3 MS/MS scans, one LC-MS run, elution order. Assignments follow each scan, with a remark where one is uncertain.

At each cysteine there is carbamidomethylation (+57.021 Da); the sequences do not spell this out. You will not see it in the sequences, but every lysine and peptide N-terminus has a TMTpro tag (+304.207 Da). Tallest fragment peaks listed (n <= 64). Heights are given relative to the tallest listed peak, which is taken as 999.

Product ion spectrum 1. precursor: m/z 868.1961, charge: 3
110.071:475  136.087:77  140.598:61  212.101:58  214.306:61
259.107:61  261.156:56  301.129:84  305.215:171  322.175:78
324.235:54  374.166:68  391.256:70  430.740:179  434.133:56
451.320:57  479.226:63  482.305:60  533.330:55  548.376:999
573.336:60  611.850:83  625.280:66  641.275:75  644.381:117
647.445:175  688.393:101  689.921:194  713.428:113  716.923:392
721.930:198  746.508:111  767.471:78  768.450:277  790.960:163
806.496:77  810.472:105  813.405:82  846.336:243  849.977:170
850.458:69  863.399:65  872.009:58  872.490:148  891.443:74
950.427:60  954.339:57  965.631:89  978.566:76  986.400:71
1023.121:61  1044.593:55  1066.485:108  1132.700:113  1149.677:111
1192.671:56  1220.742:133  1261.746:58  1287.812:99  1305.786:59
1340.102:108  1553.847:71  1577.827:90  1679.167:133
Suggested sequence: DIKPAATHHYLVVPK as its M+1 isotope
Conf.: very high
Annotated peaks:
H immonium 110.071
intact tag 305.215
y1 451.320
b2 533.330
y2 548.376
y3 647.445
b8-NH3++ 713.428
b8++ 721.930
y4 746.508
y12-NH3++ 810.472
b10++ 872.009
b3 965.631
b7-H2O 1287.812
b7 1305.786

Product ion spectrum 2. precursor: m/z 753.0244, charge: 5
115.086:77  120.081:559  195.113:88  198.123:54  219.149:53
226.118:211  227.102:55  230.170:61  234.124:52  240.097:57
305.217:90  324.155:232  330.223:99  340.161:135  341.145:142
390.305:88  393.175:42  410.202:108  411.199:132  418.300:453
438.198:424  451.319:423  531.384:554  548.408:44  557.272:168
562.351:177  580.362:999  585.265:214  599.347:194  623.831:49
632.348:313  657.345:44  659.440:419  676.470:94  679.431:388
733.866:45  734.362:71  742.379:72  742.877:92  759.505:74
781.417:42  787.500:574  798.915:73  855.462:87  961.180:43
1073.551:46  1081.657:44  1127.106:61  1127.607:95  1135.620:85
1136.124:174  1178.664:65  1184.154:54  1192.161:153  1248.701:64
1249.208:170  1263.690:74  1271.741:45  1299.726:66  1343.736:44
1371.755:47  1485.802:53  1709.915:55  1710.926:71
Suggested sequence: LIQQPQNASMFVNRPALGILPPENFVEK as its M+2 isotope
Conf.: high
Annotated peaks:
F immonium 120.081
internal PP 195.113
internal QP-CO 198.123
internal QP 226.118
internal PE 227.102
intact tag 305.217
internal PPE 324.155
internal PQN 340.161
internal PEN 341.145
a1 390.305
internal PQNA 411.199
b1 418.300
internal PPEN 438.198
y1 451.319
b2 531.384
y2-H2O 562.351
y2 580.362
internal PPENF 585.265
y8-NH3++ 623.831
y8++ 632.348
b3 659.440
y3 679.431
a4 759.505
b4 787.500
b18-NH3++ 1127.106
b18-NH3++ isotope 1127.607
b18++ 1135.620
b18++ isotope 1136.124
b19++ 1192.161
b20++ 1248.701
b20++ isotope 1249.208
y8 1263.690

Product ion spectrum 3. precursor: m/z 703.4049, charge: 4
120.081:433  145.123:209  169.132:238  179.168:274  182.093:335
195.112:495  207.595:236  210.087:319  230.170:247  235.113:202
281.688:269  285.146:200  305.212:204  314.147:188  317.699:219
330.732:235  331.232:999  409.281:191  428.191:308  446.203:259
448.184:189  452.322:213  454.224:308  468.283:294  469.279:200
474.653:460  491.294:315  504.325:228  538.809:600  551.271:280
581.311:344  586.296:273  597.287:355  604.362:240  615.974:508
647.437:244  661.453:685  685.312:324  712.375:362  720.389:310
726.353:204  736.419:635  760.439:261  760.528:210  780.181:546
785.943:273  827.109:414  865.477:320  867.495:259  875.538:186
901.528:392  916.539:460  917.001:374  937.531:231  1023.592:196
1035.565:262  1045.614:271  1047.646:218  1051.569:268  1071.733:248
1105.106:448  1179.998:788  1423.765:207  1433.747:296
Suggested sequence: VTFN[Deamidated]GLNQMIVIELGTNPLK
Conf.: very low
Annotated peaks:
F immonium 120.081
intact tag 305.212
y3++ 331.232
y3 661.453
y6-NH3 916.539
b6 937.531
b7 1051.569
b10 1423.765

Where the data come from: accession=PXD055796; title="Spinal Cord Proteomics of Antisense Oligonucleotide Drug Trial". Sample origin: Homo sapiens. Protease used: trypsin. Instrument = Orbitrap Astral; fragmentation = HCD.